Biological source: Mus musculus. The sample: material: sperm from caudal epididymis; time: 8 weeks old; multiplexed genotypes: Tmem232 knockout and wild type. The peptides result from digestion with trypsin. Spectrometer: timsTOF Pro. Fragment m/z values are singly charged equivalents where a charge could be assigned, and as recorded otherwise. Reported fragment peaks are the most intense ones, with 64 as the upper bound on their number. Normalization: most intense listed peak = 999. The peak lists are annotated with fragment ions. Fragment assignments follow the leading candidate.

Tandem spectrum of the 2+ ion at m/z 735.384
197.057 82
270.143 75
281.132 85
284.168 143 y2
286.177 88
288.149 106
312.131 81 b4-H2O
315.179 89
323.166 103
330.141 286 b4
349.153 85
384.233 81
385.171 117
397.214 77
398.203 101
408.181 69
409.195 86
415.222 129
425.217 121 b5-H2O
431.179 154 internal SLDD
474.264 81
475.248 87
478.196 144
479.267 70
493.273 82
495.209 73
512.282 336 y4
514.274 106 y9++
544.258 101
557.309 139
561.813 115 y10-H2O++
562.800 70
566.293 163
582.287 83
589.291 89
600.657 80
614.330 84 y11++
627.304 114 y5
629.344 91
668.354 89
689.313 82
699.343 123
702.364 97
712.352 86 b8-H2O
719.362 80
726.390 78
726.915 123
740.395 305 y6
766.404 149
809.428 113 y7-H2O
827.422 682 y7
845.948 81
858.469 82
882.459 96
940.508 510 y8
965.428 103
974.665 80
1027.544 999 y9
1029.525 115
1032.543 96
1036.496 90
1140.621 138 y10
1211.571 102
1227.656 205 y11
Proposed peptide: GGQSLSLSLDDLHK (confidence 0.99)
Cleavages seen: 9 of 13
Protein: Sulfite oxidase, mitochondrial (Suox, Q8R086)
Location: 240-253
Neutral mass: 1468.753 Da
Specificity: one end was not made by the enzyme